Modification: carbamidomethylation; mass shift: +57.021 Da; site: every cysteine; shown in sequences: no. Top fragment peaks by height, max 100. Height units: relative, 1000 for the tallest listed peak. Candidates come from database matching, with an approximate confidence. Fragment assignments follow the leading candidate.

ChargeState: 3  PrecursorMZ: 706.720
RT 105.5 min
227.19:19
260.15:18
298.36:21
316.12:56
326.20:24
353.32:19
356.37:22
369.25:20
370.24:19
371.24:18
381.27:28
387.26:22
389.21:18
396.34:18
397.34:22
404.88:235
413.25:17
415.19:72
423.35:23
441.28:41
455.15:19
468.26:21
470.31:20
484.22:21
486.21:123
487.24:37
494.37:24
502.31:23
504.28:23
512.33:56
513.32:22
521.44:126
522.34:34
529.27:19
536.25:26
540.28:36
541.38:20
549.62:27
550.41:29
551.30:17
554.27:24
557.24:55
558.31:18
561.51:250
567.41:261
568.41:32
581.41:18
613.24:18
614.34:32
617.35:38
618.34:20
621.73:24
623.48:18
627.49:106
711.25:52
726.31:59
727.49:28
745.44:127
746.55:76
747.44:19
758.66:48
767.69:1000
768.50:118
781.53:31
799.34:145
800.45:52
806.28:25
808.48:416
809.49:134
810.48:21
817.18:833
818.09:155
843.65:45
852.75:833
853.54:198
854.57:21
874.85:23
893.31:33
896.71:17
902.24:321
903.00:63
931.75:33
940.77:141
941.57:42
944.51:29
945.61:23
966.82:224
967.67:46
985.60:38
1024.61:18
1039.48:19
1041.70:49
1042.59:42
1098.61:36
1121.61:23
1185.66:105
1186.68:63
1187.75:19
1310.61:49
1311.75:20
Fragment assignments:
* 767.69 = y14++
* 852.75 = y16++
* 817.18 = y15++
* 808.48 = y7
* 902.24 = y17++
* 567.41 = y10++ or b6-H2O
* 404.88 = y7++
* 966.82 = y18++
* 799.34 = b8
* 809.49 = y7 13C
* 486.21 = b5
* 415.19 = b4
* 316.12 = b3
* 800.45 = b8 13C
* 1310.61 = b13
* 985.60 = b10
* 487.24 = b5 13C
* 614.34 = y5
* 1311.75 = b13 13C
Peptide matches:
* GEEVAVLTDAPEVPPPITRK: 0.99
Mods: none
Chemical formula: C94H156N24O31
Theoretical neutral mass: 2117.1368 Da
Share of listed intensity explained: 59%
Bonds covered: 9 of 19
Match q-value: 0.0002
From protein: Copper-containing nitrite reductase (B9G79_06270, A0A1Z3N6X4)

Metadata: Sample details: organism: Bdellovibrio bacteriovorus; material: cells; extract: sucrose gradient top fraction (soluble cytosolic proteins); method: LTQ Orbitrap Velos, CID, 120 min stepped gradient. Digestion: trypsin. Acquired with CID fragmentation. Low-resolution MS/MS; allow 0.5 m/z on fragment masses.